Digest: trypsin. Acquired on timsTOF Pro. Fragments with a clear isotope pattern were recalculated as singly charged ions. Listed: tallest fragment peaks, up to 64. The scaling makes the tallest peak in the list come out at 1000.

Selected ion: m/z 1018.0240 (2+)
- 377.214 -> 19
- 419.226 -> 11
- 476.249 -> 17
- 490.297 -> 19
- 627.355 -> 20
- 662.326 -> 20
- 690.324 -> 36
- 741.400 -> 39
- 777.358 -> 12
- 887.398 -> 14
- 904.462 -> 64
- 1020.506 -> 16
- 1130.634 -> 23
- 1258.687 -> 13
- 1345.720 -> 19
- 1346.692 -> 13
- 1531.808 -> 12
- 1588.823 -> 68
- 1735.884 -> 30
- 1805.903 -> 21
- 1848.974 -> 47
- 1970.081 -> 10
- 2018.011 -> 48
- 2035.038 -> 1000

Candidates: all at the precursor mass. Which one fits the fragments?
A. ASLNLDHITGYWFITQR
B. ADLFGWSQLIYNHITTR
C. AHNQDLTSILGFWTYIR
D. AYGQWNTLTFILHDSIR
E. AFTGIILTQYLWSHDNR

Choose B, ADLFGWSQLIYNHITTR.

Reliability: 99%
Peak assignments: {"2035.038": "precursor", "1588.823": "y13", "904.462": "y7", "1848.974": "y15", "741.400": "y6", "690.324": "b6", "1735.884": "y14", "1130.634": "y9", "662.326": "a6", "627.355": "y5", "1345.720": "y11", "490.297": "y4", "377.214": "y3", "887.398": "b8-H2O", "1258.687": "y10", "1531.808": "y12", "777.358": "b7"}